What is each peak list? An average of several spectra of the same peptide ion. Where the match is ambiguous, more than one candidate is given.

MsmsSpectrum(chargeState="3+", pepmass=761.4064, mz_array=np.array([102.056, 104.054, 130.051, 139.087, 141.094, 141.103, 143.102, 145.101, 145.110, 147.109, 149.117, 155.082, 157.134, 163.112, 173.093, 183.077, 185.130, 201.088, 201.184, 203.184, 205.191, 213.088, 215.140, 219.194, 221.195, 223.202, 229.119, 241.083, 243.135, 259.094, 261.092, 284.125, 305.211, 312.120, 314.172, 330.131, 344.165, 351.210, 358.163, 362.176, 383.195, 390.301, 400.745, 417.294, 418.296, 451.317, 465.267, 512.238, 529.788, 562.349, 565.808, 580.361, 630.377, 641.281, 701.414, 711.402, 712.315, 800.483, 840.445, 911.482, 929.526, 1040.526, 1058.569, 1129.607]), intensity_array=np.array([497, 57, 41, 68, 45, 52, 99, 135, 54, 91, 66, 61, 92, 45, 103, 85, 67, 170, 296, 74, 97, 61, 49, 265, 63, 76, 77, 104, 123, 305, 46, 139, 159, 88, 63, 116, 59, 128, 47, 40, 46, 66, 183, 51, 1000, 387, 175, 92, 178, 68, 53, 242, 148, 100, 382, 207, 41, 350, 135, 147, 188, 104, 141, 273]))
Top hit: [+304.2054]-LPDAVEEAIEAEMEK[+304.2054] (very strong, 99%)
Modifications: an iTRAQ 8-plex tag on the N-terminus and an iTRAQ 8-plex tag on K15; Molecular formula: C85[13C]14H164N22[15N]2O34S; Calculated monoisotopic mass: 2281.1973 Da; Intensity explained: 72%; Cleavages seen: 13 of 14; Protein's organism: Escherichia coli; Order taken from the database: P2-D3
Peak annotations:
* 102.056 = imm. E
* 104.054 = imm. M
* 157.134 = int. AI-CO
* 173.093 = int. EA-CO
* 183.077 = int. EA-H2O
* 185.130 = int. AI
* 201.088 = int. EA
* 213.088 = int. PD
* 215.140 = int. IE-CO
* 229.119 = int. VE
* 241.083 = int. EE-H2O
* 243.135 = int. IE
* 259.094 = int. EE
* 261.092 = int. EM
* 284.125 = int. PDA
* 305.211 = whole tag
* 312.120 = int. EEA-H2O
* 314.172 = int. EAI
* 330.131 = int. EEA
* 358.163 = int. VEE
* 383.195 = int. PDAV
* 390.301 = a1
* 418.296 = b1
* 451.317 = y1
* 512.238 = int. PDAVE
* 562.349 = y2-H2O
* 580.361 = y2
* 630.377 = b3
* 641.281 = int. PDAVEE
* 701.414 = b4
* 711.402 = y3
* 800.483 = b5
* 840.445 = y4
* 911.482 = y5
* 929.526 = b6
* 1040.526 = y6
* 1058.569 = b7
* 1129.607 = b8

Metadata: The material is from Escherichia coli. Fragmentation | HCD.